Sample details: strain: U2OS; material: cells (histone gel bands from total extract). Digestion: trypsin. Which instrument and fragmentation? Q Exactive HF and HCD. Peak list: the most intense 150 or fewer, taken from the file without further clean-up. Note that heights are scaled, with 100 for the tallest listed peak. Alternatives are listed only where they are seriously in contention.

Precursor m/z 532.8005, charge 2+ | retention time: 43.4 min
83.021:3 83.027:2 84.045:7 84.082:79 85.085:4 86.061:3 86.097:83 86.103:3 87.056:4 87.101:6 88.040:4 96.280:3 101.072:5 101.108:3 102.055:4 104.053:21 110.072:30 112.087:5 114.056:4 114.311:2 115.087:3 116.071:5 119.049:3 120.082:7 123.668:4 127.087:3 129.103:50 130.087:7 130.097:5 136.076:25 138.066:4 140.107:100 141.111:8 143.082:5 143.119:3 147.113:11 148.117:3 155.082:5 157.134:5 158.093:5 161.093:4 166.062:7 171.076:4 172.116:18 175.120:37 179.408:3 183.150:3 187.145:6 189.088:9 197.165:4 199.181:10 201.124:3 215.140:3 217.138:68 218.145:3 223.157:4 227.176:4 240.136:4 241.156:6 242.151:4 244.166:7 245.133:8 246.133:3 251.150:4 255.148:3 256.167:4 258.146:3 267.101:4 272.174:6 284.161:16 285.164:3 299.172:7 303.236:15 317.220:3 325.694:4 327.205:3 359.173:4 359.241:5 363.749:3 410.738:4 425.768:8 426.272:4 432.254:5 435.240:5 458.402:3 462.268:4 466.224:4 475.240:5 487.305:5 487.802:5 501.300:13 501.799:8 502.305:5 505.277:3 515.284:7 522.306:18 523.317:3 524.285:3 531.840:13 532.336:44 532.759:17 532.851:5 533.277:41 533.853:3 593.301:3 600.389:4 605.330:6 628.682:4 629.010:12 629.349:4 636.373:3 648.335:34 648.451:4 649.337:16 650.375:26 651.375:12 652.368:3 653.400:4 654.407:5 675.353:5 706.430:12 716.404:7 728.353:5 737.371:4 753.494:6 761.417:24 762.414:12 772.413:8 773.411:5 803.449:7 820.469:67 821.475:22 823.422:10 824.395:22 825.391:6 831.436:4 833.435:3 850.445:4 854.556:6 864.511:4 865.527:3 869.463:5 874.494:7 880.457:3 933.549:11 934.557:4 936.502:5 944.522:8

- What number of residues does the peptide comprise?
  Residue count: 7.

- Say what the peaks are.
  * 175.120 = y(1) +R
* 359.241 = y(2) +K[Propionyl]
* 522.306 = y(3) +Y
* 706.430 = y(4) +K[Propionyl]
* 820.469 = y(5) +N
* 410.738 = y(5)++
* 933.549 = y(6) +I
* 245.133 = b(2) +MI
* 359.173 = b(3) +N
* 158.093 = y(1)-NH3
* 505.277 = y(3)-NH3
* 803.449 = y(5)-NH3
* 217.138 = a(2)
* 524.285 = parent-NH3++
* 86.097 = imm L/I
* 87.056 = imm N
* 104.053 = imm M
* 112.087 = imm R-NH3
* 136.076 = imm Y
* 87.101 = imm L/I M+1
* 821.475 = y(5) M+1
* 934.557 = y(6) M+1

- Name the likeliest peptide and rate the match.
  MINK[Propionyl]YK[Propionyl]R
Estimated probability: 90%

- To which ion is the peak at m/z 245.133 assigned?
  m/z 245.133 corresponds to b(2), i.e. the first 2 residues (MI), charge 1+.

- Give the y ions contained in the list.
  y1, y2, y3, y4, y5 and y6.

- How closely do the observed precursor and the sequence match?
  Theoretical m/z = 532.7997, thus error = +1.5 ppm.